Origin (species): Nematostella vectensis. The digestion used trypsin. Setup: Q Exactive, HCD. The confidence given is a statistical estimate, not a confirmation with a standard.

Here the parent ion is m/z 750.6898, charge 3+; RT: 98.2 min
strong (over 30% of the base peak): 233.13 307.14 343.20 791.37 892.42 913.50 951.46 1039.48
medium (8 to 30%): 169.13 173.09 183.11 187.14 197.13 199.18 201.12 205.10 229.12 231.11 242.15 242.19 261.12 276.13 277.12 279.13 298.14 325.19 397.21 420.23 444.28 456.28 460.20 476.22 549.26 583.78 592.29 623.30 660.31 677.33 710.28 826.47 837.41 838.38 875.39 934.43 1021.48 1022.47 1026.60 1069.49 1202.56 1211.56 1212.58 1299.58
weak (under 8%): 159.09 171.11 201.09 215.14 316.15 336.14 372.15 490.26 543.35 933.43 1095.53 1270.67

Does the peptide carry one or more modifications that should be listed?
Yes, the peptide is modified: carbamidomethylation on C17.

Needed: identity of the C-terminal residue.
Lysine (K)

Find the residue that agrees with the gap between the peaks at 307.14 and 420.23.
The gap equals 113.09 and corresponds to leucine or isoleucine (L/I), which has a residue mass of 113.08.

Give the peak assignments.
205.10 (internal FG); 233.13 (internal PY-CO); 242.19 (b2+); 261.12 (internal PY); 277.12 (internal FE); 307.14 (y2+); 372.15 (internal NQE); 420.23 (y3+); 549.26 (y4+); 660.31 (y5-NH3+); 677.33 (y5+); 791.37 (y6+); 837.41 (b7+); 875.39 (y7-NH3+); 892.42 (y7+); 934.43 (b8-NH3+); 951.46 (b8+); 1021.48 (y8-H2O+); 1022.47 (y8-NH3+); 1039.48 (y8+); 1202.56 (y9+)

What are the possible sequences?
IKFGFEDNPYFTNQEIC[+57.0215]K 99%

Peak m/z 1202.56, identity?
m/z 1202.56 corresponds to y9+, i.e. the last 9 residues (YFTNQEICK), charge 1+.

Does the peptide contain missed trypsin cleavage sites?
1 left uncut: after K2.